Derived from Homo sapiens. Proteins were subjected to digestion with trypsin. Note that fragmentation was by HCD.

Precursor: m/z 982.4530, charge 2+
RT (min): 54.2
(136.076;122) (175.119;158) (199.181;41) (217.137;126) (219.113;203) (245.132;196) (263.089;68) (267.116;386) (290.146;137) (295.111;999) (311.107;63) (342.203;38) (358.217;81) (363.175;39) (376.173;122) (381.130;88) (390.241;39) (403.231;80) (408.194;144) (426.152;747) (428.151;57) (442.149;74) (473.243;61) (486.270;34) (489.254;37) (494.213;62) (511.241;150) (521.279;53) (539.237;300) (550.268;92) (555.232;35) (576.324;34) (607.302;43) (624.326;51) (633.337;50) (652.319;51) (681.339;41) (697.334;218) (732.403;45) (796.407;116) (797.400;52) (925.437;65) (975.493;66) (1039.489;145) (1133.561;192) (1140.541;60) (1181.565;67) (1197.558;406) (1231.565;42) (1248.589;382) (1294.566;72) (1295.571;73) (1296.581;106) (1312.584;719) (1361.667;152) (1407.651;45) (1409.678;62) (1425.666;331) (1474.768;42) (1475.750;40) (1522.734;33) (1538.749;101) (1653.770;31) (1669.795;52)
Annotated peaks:
- 175.119: y1 +R
- 290.146: y2 +D
- 403.231: y3 +I
- 550.268: y4 +M[Oxidation]
- 697.334: y5 +F
- 796.407: y6 +V
- 925.437: y7 +E
- 1039.489: y8 +N
- 1140.541: y9 +T
- 1197.558: y10 +G
- 1312.584: y11 +D
- 1425.666: y12 +I
- 1538.749: y13 +L
- 1669.795: y14 +M
- 295.111: b2 +YM
- 426.152: b3 +M
- 539.237: b4 +L
- 652.319: b5 +I
- 486.270: y4-CH4SO
- 633.337: y5-CH4SO
- 732.403: y6-CH4SO
- 975.493: y8-CH4SO
- 511.241: y8-H2O++
- 1133.561: y10-CH4SO
- 1248.589: y11-CH4SO
- 1294.566: y11-H2O
- 1295.571: y11-NH3
- 1361.667: y12-CH4SO
- 1407.651: y12-H2O
- 267.116: a2
- 624.326: a5
- 217.137: int(ML-CO)
- 245.132: int(ML)
- 263.089: int(MM)
- 342.203: int(LID)
- 358.217: int(MLI)
- 376.173: int(MML)
- 408.194: int(FM[Oxidation]I)
- 473.243: int(MLID)
- 489.254: int(MMLI)
- 136.076: Y immonium
- 1296.581: y11-NH3 isotope
Call: YMMLIDGTNEVFM[Oxidation]IDR
Confidence: high
Runners-up: n/a
PTMs: oxidation on M13 | Mass error: +1.3 ppm | Share of listed intensity explained: 86% | Protein match: mRNA-capping enzyme (RNGTT, O60942) | Protein's organism: Homo sapiens | Precursor neutral mass: 1962.891 Da | Residues the ladder does not order: Y1-M2